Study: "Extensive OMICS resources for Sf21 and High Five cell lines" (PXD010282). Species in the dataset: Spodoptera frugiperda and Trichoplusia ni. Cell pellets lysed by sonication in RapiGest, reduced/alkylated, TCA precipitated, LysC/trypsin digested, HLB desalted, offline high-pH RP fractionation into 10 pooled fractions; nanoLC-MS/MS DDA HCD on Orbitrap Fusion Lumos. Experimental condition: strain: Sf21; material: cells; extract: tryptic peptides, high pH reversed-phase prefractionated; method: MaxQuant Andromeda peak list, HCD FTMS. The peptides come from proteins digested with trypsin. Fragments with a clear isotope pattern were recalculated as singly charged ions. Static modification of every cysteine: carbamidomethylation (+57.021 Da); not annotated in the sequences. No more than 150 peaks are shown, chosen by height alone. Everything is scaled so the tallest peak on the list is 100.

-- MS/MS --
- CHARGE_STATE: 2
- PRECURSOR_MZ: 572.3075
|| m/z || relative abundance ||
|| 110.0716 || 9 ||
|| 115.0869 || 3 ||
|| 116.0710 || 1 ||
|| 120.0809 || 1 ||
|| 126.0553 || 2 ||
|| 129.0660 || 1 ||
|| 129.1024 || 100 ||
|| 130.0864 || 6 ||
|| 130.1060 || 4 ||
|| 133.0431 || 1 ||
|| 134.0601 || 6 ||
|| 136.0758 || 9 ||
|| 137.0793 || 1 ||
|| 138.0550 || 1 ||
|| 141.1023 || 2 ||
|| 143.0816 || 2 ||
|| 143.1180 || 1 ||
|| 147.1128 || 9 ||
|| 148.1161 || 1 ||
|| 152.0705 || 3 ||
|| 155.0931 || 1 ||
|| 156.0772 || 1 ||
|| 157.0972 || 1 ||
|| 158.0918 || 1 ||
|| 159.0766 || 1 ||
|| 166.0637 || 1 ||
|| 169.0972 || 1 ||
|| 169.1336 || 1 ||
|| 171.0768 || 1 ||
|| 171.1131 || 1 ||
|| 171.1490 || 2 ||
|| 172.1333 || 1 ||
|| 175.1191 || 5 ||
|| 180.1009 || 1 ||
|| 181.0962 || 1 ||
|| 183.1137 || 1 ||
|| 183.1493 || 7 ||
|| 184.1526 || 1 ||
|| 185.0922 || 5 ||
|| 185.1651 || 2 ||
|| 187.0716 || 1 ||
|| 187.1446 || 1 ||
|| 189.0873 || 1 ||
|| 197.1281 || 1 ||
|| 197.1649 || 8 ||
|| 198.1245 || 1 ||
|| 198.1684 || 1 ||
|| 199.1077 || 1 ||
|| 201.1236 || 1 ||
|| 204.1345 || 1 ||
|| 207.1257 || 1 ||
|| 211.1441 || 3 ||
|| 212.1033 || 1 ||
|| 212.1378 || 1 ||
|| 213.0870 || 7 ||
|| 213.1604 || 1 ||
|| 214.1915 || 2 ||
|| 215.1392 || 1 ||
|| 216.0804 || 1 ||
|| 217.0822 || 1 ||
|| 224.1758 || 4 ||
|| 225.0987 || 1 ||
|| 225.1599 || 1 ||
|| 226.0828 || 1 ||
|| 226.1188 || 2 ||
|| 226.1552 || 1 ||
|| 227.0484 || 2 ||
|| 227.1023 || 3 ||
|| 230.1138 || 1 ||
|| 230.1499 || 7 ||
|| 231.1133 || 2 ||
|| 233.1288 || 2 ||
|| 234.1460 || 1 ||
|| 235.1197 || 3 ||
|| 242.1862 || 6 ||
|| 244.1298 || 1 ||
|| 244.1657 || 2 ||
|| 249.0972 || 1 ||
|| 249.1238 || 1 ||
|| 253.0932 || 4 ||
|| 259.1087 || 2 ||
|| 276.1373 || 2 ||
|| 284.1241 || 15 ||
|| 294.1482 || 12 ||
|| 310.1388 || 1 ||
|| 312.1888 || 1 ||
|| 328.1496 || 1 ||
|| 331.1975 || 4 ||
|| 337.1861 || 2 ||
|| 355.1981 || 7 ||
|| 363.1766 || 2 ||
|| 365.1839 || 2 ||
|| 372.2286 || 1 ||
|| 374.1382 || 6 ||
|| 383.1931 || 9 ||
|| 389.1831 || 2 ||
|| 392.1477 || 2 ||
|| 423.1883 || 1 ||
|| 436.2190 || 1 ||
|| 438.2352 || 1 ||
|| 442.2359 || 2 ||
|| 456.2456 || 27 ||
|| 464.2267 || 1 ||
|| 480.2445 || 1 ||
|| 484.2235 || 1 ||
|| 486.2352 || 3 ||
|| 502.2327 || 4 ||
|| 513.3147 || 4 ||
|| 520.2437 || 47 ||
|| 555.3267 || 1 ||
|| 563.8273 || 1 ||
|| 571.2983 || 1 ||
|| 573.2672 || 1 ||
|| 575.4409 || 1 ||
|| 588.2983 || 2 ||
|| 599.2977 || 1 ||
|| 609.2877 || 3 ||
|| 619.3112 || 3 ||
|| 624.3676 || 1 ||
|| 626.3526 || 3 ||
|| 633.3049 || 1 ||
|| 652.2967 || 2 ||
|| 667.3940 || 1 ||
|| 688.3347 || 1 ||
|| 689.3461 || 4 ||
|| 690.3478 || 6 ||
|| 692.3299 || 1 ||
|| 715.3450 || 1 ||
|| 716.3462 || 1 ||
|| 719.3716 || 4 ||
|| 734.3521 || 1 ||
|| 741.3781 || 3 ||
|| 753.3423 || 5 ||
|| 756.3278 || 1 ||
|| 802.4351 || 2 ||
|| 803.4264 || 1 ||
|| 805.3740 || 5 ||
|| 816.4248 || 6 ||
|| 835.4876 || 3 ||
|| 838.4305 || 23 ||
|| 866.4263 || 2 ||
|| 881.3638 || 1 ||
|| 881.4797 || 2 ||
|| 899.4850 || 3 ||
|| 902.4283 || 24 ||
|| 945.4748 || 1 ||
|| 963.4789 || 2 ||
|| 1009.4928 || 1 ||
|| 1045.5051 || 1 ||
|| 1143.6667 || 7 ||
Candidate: KIPDAVPEM(+15.99)K, probability 0.99
Share of listed intensity explained: 58%
Bond coverage: 8 of 9
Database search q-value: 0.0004
Observed mass: 1142.600 Da
Order not shown by the fragments: K1-I2
Annotation: 129.1024 (y1-H2O); 520.2437 (y4); 456.2456 (y4-CH4SO); 902.4283 (y8); 838.4305 (y8-CH4SO); 284.1241 (internal PDA); 294.1482 (y2); 383.1931 (internal PDAV); 147.1128 (y1); 230.1499 (y2-CH4SO); 130.0864 (y1-NH3); 690.3478 (y6); 242.1862 (b2); 374.1382 (internal PEM(+15.99)); 805.3740 (y7); 130.1060 (y1-H2O 13C); 224.1758 (b2-H2O); 502.2327 (y4-H2O); 626.3526 (y6-CH4SO); 741.3781 (y7-CH4SO); 619.3112 (y5); 609.2877 (internal PDAVPE); 214.1915 (a2); 276.1373 (y2-H2O); 480.2445 (internal PDAVP); 225.1599 (b2-NH3); 423.1883 (y3); 148.1161 (y1 13C); 624.3676 (b6)